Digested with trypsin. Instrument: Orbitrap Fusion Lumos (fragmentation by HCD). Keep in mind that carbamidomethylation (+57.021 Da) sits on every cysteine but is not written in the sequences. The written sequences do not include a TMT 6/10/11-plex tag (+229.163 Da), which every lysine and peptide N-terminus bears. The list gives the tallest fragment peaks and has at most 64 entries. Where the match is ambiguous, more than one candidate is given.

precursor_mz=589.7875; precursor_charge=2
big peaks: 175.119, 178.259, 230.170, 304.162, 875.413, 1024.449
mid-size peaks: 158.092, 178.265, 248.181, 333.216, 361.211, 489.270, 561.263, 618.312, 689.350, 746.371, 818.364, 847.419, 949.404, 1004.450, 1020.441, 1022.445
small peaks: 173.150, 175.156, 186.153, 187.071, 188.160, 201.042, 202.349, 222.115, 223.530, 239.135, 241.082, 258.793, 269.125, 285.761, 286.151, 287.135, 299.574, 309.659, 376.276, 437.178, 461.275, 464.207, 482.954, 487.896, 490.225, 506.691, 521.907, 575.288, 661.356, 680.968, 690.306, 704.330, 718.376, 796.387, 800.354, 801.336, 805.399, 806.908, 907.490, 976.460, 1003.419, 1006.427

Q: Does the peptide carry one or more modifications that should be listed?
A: No reportable modification.

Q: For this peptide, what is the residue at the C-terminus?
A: It is arginine (R).

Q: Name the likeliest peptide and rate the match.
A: MQEAGEER
Estimated probability: 99%
Also possible: none found

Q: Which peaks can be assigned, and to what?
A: 158.092 y1-NH3+, 175.119 y1+, 187.071 internal GE, 230.170 whole tag, 286.151 y2-H2O+, 287.135 y2-NH3+, 304.162 y2+, 333.216 a1+, 361.211 b1+, 461.275 a2+, 489.270 b2+, 490.225 y4+, 561.263 y5+, 618.312 b3+, 661.356 a4+, 689.350 b4+, 690.306 y6+, 718.376 a5+, 746.371 b5+, 800.354 y7-H2O+, 801.336 y7-NH3+, 818.364 y7+, 847.419 a6+, 875.413 b6+, 976.460 a7+, 1004.450 b7+

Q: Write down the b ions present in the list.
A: b1, b2, b3, b4, b5, b6 and b7.